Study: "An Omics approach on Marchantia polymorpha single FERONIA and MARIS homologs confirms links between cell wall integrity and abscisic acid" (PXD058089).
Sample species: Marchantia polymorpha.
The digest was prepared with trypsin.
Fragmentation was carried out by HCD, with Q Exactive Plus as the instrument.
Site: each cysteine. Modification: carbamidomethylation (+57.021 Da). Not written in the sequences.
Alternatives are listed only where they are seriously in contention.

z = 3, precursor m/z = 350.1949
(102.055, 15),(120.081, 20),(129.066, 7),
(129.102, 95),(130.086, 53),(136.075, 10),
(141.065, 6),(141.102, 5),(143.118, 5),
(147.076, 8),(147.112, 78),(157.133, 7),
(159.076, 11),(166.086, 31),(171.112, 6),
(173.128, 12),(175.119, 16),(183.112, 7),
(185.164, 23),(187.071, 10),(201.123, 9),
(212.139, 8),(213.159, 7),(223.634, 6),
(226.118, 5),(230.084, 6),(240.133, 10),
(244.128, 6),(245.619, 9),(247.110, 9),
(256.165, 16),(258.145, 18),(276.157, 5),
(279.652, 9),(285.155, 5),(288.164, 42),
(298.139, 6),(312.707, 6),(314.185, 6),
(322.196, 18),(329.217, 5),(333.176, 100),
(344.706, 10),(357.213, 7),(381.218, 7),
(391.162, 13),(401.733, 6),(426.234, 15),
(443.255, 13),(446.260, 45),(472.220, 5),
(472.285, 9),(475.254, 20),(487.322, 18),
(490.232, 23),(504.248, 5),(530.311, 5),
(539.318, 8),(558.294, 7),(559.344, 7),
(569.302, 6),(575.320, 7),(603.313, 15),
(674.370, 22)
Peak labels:
102.055 → imm. E
129.102 → y1-H2O+
130.086 → y1-NH3+
143.118 → int. LG-CO
147.112 → y1+
159.076 → int. GE-CO
171.112 → int. LG
183.112 → b2-CH4SO+
187.071 → int. GE
223.634 → y4++
244.128 → int. KD
245.619 → b4++
247.110 → b2+
258.145 → y2-H2O+
276.157 → y2+
333.176 → y3+
357.213 → int. KDI
391.162 → int. M(+15.99)KD
401.733 → y7++
426.234 → b4-CH4SO+
443.255 → y8-CH4SO++
446.260 → y4+
472.220 → b4-H2O+
475.254 → y8++
490.232 → b4+
504.248 → int. M(+15.99)KDI
539.318 → b5-CH4SO+
559.344 → y5+
575.320 → a5+
603.313 → b5+
674.370 → y6+
Possible identities:
#1 VM(+15.99)KDILGEK	secure
Precursor mass error: -0.5 ppm
Bond coverage: 8 of 8
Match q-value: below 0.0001
Precursor neutral mass: 1047.563 Da